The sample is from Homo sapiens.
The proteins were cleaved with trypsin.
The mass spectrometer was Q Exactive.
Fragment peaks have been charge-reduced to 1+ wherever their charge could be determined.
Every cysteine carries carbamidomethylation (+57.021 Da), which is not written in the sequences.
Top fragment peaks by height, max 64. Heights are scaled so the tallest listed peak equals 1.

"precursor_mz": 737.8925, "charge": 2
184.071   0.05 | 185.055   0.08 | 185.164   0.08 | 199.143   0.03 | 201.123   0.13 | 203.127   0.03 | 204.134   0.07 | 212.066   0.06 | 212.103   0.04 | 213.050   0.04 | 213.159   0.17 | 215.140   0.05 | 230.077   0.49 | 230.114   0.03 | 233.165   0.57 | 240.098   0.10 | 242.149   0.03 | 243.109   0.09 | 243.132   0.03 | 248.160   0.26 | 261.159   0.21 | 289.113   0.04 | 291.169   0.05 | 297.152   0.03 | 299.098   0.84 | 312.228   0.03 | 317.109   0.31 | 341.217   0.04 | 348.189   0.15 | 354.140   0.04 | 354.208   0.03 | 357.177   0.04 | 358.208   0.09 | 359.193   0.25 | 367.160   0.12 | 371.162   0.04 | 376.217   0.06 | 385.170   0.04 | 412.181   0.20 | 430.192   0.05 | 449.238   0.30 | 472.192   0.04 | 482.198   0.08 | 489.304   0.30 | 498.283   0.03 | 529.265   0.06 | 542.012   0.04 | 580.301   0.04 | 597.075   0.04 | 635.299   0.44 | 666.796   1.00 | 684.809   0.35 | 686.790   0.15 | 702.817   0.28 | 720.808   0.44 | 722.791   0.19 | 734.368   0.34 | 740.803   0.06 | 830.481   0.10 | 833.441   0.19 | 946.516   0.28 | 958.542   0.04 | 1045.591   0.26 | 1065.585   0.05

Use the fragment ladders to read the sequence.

The precursor appears at m/z 737.8925 with charge 2+; its neutral mass is 1473.770 Da.

y series | from C-terminus | start H2O + H+ (19.018):
y2 204.134: +185.116 = a gap that may be G + K (this step gives no order)
y3 291.169: +87.035 = S
y4 348.189: +57.020 = G
y5 449.238: +101.049 = T
y ion 635.299: +186.061 = a gap that may be W, or A + D, or E + G (this step gives no order)
y ion 734.368: +99.069 = V
y ion 833.441: +99.073 = V
y ion 946.516: +113.075 = L/I
y ion 1045.591: +99.075 = V
Interval from the last y ion to the full peptide (MH+): 429.19 = residues not identified by this step

b series, N-terminal end first, starting from the mass of a proton (1.007):
b2 230.077: +229.070 = a gap that may be D + N (this step gives no order)
b3 317.109: +87.032 = S
b4 430.192: +113.083 = L/I
b5 529.265: +99.073 = V

These steps get as far as <229.070>SLVLVV<186.061>TGS<185.116>, leaving the gaps open. Any L could be I.

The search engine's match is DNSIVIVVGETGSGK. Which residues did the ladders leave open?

229.070 = DN (calculated 229.070)
186.061 = GE (calculated 186.064)
185.116 = GK (calculated 185.116)
Total: 1473.767 Da calculated, 1473.770 Da from the precursor.

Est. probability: 99%
Peak identities: [(185.164, "internal-IV-CO"), (199.143, "internal-VV"), (201.123, "internal-SI"), (204.134, "y2"), (212.066, "b2-H2O"), (213.050, "b2-NH3"), (213.159, "internal-IV"), (230.077, "b2"), (289.113, "a3"), (291.169, "y3"), (299.098, "b3-H2O"), (312.228, "internal-VIV"), (317.109, "b3"), (348.189, "y4"), (412.181, "b4-H2O"), (430.192, "b4"), (449.238, "y5"), (529.265, "b5"), (635.299, "y7"), (734.368, "y8"), (833.441, "y9"), (946.516, "y10"), (1045.591, "y11")]